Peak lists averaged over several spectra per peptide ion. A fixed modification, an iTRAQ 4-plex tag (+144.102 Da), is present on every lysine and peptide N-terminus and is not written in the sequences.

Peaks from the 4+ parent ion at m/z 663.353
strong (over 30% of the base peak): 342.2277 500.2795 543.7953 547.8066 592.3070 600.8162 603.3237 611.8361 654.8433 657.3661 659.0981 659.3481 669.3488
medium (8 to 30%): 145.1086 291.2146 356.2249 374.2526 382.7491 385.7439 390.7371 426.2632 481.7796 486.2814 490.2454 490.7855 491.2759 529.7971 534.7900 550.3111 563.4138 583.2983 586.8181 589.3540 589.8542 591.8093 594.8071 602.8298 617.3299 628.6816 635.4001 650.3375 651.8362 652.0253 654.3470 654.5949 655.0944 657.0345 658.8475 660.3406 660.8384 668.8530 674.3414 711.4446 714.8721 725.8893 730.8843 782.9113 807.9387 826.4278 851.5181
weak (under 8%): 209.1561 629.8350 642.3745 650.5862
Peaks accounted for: whole tag at 145.1086 | b1^2+ at 209.1561 | y1 at 291.2146 | b3^2+ at 356.2249 | y4^2+ at 382.7491 | b4-H2O^2+ at 390.7371 | y5^2+ at 426.2632 | y6-H2O^2+ at 481.7796 | y6^2+ at 490.7855 | b6-H2O^2+ at 491.2759 | b6^2+ at 500.2795 | b7-H2O^2+ at 534.7900 | b7^2+ at 543.7953 | y7^2+ at 547.8066 | y2 at 563.4138 | b8-H2O^2+ at 591.8093 | b8-NH3^2+ at 592.3070 | b8^2+ at 600.8162 | y8-H2O^2+ at 602.8298 | y8-NH3^2+ at 603.3237 | y8^2+ at 611.8361 | prec-H2O^4+ at 658.8475 | prec-NH3^4+ at 659.0981 | prec-NH3^4+ iso1 at 659.3481 | y9-H2O^2+ at 660.3406 | y9-NH3^2+ at 660.8384 | y9^2+ at 669.3488 | b3 at 711.4446 | b10^2+ at 714.8721 | y10^2+ at 725.8893 | y11^2+ at 782.9113 | y12^2+ at 826.4278 | y5 at 851.5181
Peptide matches: {"KFFSSNSNIDQNESSNKK": "confident"}
Mods: only the fixed ones | Theoretical neutral mass: 2649.3846 Da | Explained intensity: 64% | Stretches of unproven order: S4-N6, S15-N16

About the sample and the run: The sample originates from Plasmodium falciparum. Fragmented by HCD.